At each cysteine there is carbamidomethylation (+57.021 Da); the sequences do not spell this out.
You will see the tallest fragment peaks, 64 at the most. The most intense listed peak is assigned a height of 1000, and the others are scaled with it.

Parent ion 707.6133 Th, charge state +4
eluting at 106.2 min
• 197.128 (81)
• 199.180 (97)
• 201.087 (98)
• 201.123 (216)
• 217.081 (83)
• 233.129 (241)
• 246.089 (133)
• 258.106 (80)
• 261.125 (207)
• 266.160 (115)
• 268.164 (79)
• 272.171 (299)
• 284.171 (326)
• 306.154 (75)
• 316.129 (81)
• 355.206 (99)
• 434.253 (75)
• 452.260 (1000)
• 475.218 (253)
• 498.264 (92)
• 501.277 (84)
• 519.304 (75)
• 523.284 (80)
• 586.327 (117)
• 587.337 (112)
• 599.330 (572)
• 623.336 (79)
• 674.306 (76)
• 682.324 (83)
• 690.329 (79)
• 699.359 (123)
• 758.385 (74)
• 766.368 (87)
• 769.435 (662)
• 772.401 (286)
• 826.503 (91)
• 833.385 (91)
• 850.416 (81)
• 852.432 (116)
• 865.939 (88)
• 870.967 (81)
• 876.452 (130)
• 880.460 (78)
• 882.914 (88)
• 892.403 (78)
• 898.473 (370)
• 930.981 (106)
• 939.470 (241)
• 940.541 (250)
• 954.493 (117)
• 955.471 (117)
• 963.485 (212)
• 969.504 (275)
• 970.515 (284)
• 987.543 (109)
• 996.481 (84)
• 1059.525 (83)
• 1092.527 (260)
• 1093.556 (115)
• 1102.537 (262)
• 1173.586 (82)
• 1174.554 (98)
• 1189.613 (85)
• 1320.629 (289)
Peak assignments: 284.171 -> y2 +HK | 355.206 -> y3 +A | 452.260 -> y4 +P | 599.330 -> y5 +F | 769.435 -> y7 +GI | 898.473 -> y8 +E | 969.504 -> y9 +A | 826.503 -> b7 | 940.541 -> b8 +N | 519.304 -> b9^2 +P | 772.401 -> b13^2 | 266.160 -> y2-H2O | 434.253 -> y4-H2O | 880.460 -> y8-H2O | 699.359 -> b12-NH3^2 | 258.106 -> AEG internal | 306.154 -> PAH internal | 475.218 -> PYVD internal | 970.515 -> y9 isotope
Possible peptides:
* KIIDKDINPYVDEWEAEGIFPAHK [90%]
Modifications: none | Calculated mass: 2826.4228 Da | Precursor error: +0.4 ppm | Share of listed intensity explained: 48% | Bond coverage: 11 of 23 | Protein's organism: Mytilus edulis | Measured neutral mass: 2826.424 Da | Residues whose order the peaks leave open: K1-I7, Y10-E13, W14-E15, G18-I19, H23-K24

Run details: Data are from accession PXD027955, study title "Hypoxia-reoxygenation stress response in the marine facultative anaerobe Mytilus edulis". Sample organism: Mytilus edulis. Protein cleavage by trypsin. MS instrument: Q Exactive.